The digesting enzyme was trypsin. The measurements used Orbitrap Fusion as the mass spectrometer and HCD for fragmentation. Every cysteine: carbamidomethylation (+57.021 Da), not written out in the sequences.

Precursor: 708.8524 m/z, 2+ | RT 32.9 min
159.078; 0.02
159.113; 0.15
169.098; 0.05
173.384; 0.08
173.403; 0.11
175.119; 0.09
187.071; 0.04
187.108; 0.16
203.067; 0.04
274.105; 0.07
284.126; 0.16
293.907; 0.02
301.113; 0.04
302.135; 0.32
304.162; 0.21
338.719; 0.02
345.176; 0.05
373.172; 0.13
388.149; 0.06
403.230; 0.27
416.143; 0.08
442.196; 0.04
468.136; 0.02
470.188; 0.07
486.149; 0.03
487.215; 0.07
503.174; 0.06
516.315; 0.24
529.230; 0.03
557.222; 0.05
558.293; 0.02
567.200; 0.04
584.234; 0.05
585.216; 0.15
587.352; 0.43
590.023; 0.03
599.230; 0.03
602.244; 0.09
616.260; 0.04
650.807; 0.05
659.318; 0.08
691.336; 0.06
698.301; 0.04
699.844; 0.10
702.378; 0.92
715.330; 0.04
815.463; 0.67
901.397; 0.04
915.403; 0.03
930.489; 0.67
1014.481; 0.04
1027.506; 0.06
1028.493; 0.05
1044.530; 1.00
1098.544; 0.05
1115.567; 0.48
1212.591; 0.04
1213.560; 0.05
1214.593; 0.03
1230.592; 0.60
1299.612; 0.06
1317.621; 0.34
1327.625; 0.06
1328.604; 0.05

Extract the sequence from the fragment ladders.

The neutral mass calculated from the precursor m/z 708.8524 and charge 2+ is 1415.690 Da.

y series, read from the C-terminus, beginning at water plus a proton (19.018):
y1 175.119: +156.101 = R
y2 304.162: +129.043 = E
y3 403.230: +99.068 = V
y4 516.315: +113.085 = L/I
y5 587.352: +71.037 = A
y6 702.378: +115.026 = D
y7 815.463: +113.085 = L/I
y8 930.489: +115.026 = D
y9 1044.530: +114.041 = N
y10 1115.567: +71.037 = A
y11 1230.592: +115.025 = D
y12 1317.621: +87.029 = S
Delta mass, final y ion to intact peptide (MH+): 99.08 = V

b ladder, starting at 1.007 for a proton, read from the N-terminus:
b2 187.108: +186.101 = a gap consistent with S + V
b3 302.135: +115.027 = D
b4 373.172: +71.037 = A
b5 487.215: +114.043 = N
b6 602.244: +115.029 = D
b7 715.330: +113.086 = L/I
b? 901.397: +186.067 = a gap consistent with W, or A + D, or E + G
b? 1014.481: +113.084 = L/I
Spacing between the final b ion and MH+ minus water: 384.21 = a gap that this step does not resolve

VSDANDLDALVER is the matched peptide, and its calculated mass is 1415.689 Da. The mass differences alone cannot distinguish L from I.

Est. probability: 99%
Assigned peaks: y1 at 175.119; y2 at 304.162; y3 at 403.230; y4 at 516.315; y5 at 587.352; y6 at 702.378; y7 at 815.463; y8 at 930.489; y9 at 1044.530; y10 at 1115.567; y10^2 at 558.293; y11 at 1230.592; y12 at 1317.621; y12^2 at 659.318; b2 at 187.108; b3 at 302.135; b4 at 373.172; b5 at 487.215; b6 at 602.244; b7 at 715.330; b9 at 901.397; b10 at 1014.481; y9-NH3 at 1027.506; y10-NH3 at 1098.544; y11-H2O at 1212.591; y12-H2O at 1299.612; y12-NH3^2 at 650.807; b2-H2O at 169.098; b3-H2O at 284.126; b5-NH3 at 470.188; b6-H2O at 584.234; b6-NH3 at 585.216; b7-NH3 at 698.301; a2 at 159.113; a4 at 345.176; precursor-H2O^2 at 699.844; int. DA-CO at 159.078; int. DA at 187.071; int. SD at 203.067; int. SDA at 274.105; int. DAN at 301.113; int. SDAN at 388.149; int. DAND at 416.143